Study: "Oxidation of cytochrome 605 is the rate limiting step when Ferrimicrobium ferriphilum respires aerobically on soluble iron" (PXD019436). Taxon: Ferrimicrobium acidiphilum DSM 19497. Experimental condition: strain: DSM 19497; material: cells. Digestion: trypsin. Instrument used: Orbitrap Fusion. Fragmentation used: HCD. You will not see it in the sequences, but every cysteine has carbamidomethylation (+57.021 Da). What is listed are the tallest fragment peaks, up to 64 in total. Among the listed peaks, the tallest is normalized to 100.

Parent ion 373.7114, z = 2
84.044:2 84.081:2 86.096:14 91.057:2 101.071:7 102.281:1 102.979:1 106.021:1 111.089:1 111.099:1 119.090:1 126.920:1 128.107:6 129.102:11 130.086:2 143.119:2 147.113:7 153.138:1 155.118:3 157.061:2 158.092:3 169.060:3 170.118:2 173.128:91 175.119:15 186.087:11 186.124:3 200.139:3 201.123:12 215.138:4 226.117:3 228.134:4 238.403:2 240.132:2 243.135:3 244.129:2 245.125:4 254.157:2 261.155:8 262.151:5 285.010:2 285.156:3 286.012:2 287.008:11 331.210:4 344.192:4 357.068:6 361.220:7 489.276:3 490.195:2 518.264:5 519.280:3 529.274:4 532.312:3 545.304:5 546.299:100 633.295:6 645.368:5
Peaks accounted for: 175.119 = y1 +R; 262.151 = y2 +S; 361.220 = y3 +V; 489.276 = y4 +Q; 546.299 = y5 +G; 645.368 = y6 +V; 201.123 = b2 +TV; 158.092 = y1-NH3; 245.125 = y2-NH3; 344.192 = y3-NH3; 529.274 = y5-NH3; 240.132 = b3-H2O; 173.128 = a2; 186.087 = GQ internal; 200.139 = QV-CO internal; 228.134 = QV internal; 285.156 = VGQ internal; 84.044 = Imm-Q-NH3; 101.071 = Imm-Q
Best hit: TVGQVSR (very strong, 99%)
Mods: none | Monoisotopic mass: 745.4083 Da | Matched intensity: 67% | Cleavages seen: 6 of 6 | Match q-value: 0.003 | Source protein: DUF4232 domain-containing protein (FEAC_03240, A0A0D8FYV9) | Measured neutral mass: 745.408 Da | Residues whose order the peaks leave open: none